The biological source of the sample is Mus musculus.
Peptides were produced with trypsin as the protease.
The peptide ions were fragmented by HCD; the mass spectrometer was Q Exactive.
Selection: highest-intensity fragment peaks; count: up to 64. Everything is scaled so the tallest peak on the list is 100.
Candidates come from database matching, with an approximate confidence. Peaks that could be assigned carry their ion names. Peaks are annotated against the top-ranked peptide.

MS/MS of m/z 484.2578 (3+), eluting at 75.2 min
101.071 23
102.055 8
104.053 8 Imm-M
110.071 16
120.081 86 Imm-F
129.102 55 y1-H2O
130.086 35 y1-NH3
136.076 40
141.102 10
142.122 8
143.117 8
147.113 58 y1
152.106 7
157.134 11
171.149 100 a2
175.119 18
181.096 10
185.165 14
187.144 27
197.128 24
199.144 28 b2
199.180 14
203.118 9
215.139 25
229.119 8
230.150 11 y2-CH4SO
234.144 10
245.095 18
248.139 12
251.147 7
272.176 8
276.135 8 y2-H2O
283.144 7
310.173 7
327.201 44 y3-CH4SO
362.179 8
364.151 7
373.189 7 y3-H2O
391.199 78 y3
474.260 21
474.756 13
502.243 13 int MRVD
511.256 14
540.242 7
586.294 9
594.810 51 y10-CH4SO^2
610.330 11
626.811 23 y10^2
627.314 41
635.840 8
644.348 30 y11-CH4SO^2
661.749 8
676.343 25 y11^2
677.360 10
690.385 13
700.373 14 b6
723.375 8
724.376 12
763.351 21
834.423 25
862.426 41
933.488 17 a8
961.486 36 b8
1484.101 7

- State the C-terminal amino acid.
  K, that is, lysine.

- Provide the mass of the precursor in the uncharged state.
  It is 1449.752 Da, since (m/z − 1.00728) × 3 gives that value.

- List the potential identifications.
  VVMRVDFNVPM(+15.99)K
Conf.: 98%
Alternative assignments: none close